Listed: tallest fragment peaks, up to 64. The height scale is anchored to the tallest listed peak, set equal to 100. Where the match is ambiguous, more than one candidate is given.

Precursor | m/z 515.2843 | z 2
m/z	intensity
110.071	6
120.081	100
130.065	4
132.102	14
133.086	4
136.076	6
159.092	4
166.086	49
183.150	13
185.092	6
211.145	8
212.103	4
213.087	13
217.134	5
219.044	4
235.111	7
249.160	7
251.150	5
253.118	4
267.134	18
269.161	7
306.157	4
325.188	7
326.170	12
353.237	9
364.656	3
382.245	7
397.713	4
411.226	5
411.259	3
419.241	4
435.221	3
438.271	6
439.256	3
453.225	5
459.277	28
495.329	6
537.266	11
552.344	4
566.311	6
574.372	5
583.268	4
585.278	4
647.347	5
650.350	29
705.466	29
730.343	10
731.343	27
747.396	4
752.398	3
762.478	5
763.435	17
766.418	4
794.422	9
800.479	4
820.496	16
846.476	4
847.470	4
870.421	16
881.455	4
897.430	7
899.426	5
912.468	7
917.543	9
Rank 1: LPDPNLITF
Conf.: 0.99
Theoretical neutral mass: 1028.5542 Da
Cleavages seen: 6 of 8
Source protein: Active breakpoint cluster region-related protein (ABR, Q12979)
Residues: 764-772
Protein's organism: Homo sapiens
Order not fixed by the main ion series: L1-P2, P4-N5
Fragment annotation:
110.071	6	?
120.081	100	immonium F
130.065	4	?
132.102	14	?
133.086	4	?
136.076	6	?
159.092	4	?
166.086	49	y1
183.150	13	a2
185.092	6	internal-PD-CO
211.145	8	b2
212.103	4	internal-PN
213.087	13	internal-PD
217.134	5	?
219.044	4	?
235.111	7	?
249.160	7	?
251.150	5	?
253.118	4	?
267.134	18	y2
269.161	7	?
306.157	4	?
325.188	7	internal-PNL
326.170	12	b3
353.237	9	?
364.656	3	?
382.245	7	?
397.713	4	?
411.226	5	?
411.259	3	?
419.241	4	?
435.221	3	?
438.271	6	internal-PNLI
439.256	3	?
453.225	5	?
459.277	28	?
495.329	6	?
537.266	11	b5
552.344	4	?
566.311	6	?
574.372	5	?
583.268	4	?
585.278	4	?
647.347	5	?
650.350	29	b6
705.466	29	?
730.343	10	?
731.343	27	?
747.396	4	?
752.398	3	?
762.478	5	?
763.435	17	b7
766.418	4	?
794.422	9	?
800.479	4	?
820.496	16	?
846.476	4	b8-H2O
847.470	4	?
870.421	16	?
881.455	4	?
897.430	7	?
899.426	5	?
912.468	7	?
917.543	9	?
Looks chimeric with: FPAHILDCL [z=2] - y1 132.102, y2 235.111, b4 453.225, b5 566.311, b7 794.422, y8 881.455, b8 897.430

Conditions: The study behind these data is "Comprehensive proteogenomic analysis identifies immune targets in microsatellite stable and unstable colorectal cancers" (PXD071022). Sample organism: Homo sapiens. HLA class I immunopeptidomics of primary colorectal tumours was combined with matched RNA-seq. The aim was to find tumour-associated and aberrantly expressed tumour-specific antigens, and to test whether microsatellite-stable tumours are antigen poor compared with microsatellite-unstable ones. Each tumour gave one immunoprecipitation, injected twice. The sample: material: primary tumor tissue (large intestine); clinical group: colorectal adenocarcinoma; extract: HLA class I peptides (W6/32 immunoprecipitation). The samples were not digested with a protease. MS instrument: Orbitrap Ascend.